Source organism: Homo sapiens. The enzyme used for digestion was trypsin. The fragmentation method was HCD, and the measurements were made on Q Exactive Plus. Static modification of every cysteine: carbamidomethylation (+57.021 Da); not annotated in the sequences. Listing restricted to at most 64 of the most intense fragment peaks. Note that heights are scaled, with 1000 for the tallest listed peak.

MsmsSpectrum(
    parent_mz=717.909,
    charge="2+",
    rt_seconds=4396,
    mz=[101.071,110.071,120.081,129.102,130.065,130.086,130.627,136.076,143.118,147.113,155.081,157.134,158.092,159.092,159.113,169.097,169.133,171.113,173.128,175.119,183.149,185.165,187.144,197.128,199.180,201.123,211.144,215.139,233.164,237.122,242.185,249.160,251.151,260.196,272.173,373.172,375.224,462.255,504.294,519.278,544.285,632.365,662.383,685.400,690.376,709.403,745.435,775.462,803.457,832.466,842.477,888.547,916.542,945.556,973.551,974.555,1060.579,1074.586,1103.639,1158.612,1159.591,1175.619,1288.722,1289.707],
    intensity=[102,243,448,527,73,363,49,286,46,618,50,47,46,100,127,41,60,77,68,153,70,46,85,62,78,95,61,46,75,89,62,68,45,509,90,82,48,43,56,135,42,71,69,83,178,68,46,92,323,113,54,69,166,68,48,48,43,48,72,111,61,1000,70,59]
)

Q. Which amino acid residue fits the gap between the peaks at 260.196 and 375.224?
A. Delta = 115.028; match: aspartate (D) (residue mass 115.027).

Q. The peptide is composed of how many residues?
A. 12 residues.

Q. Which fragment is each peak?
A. 147.113 y1 +K, 260.196 y2 +I, 375.224 y3 +D, 462.255 y4 +S, 519.278 y5 +G, 632.365 y6 +L, 745.435 y7 +L, 504.294 b4, 690.376 b5 +W, 803.457 b6 +L, 916.542 b7 +L, 973.551 b8 +G, 1060.579 b9 +S, 1175.619 b10 +D, 1288.722 b11 +I, 129.102 y1-H2O, 130.086 y1-NH3, 242.185 y2-H2O, 1158.612 b10-NH3, 775.462 a6, 888.547 a7, 709.403 precursor-NH3^2+, 143.118 internal LG-CO, 171.113 internal LG, 373.172 internal LGSD, 136.076 imm Y, 159.092 imm W, 974.555 b8 isotope

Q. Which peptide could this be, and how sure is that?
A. RLYAWLLGSDIK
Assignment confidence: very high

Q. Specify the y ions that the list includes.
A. y1, y2, y3, y4, y5, y6 and y7.

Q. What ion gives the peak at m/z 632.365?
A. m/z 632.365 is due to y6, that is, the last 6 residues (LGSDIK), charge 1+.